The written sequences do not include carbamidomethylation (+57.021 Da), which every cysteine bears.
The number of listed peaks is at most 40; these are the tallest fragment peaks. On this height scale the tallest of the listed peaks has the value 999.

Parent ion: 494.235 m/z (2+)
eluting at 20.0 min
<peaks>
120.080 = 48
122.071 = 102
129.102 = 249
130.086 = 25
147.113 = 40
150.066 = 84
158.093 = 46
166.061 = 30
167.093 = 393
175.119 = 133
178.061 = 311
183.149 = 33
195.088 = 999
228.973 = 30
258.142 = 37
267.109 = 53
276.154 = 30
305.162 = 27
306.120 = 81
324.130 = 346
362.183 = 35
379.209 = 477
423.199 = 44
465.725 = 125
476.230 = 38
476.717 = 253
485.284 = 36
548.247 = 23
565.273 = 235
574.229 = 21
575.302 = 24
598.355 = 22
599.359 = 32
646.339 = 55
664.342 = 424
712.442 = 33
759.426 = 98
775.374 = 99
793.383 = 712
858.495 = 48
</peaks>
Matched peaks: 120.080 is Imm-F, 158.093 is y1-NH3, 167.093 is a2, 175.119 is y1, 195.088 is b2, 267.109 is internal HE, 305.162 is y2-NH3, 306.120 is b3-H2O, 324.130 is b3, 362.183 is y3-NH3, 379.209 is y3, 423.199 is b4, 465.725 is y8 2+, 476.230 is b5-H2O, 548.247 is y5-NH3, 565.273 is y5, 664.342 is y6, 775.374 is y7-H2O, 793.383 is y7
Peptide candidates: {"GHEVADGFR": "very strong, 99%"}
Formula: C42H62N14O14 | Calculated mass: 986.4570 Da | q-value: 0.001 | Observed mass: 986.455 Da | Order not fixed by the main ion series: A5-D6, G7-F8
Likely interfering peptide: KVLAVAEEK (2+), giving 147.113 is y1, 276.154 is y2, 575.302 is y5, 646.339 is y6, 759.426 is y7, 858.495 is y8

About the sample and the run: Recorded for this sample: organism: Metallosphaera javensis and Candidatus Micrarchaeota ARM-1; material: whole cells; treatment: co-culture with symbiont ARM-1. Cleavage enzyme: trypsin. Acquisition: HCD on Orbitrap Exploris 480.